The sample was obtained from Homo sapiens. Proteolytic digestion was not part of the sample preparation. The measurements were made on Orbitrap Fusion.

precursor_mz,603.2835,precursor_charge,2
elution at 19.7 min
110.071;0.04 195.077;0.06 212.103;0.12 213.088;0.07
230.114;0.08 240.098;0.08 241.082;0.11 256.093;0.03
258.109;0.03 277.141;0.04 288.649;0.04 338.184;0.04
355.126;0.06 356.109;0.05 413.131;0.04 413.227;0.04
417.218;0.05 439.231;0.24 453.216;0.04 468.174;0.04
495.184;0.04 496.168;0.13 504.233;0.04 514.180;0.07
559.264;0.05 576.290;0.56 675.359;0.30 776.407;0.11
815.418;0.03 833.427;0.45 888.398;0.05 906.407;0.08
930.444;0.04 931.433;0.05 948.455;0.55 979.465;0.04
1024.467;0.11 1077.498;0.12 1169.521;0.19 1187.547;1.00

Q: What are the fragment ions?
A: 439.231 (y3 +RTY) | 576.290 (y4 +H) | 675.359 (y5 +V) | 338.184 (y5^2+) | 776.407 (y6 +T) | 833.427 (y7 +G) | 417.218 (y7^2+) | 948.455 (y8 +D) | 1077.498 (y9 +E) | 258.109 (b2 +QE) | 559.264 (y4-NH3) | 815.418 (y7-H2O) | 930.444 (y8-H2O) | 931.433 (y8-NH3) | 240.098 (b2-H2O) | 241.082 (b2-NH3) | 355.126 (b3-H2O) | 356.109 (b3-NH3) | 413.131 (b4-NH3) | 514.180 (b5-NH3) | 906.407 (b8-NH3) | 453.216 (b8-H2O^2+) | 504.233 (b9-NH3^2+) | 230.114 (a2) | 110.071 (Imm-H)

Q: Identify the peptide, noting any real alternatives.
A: QEDGTVHRTY
Confidence: 0.99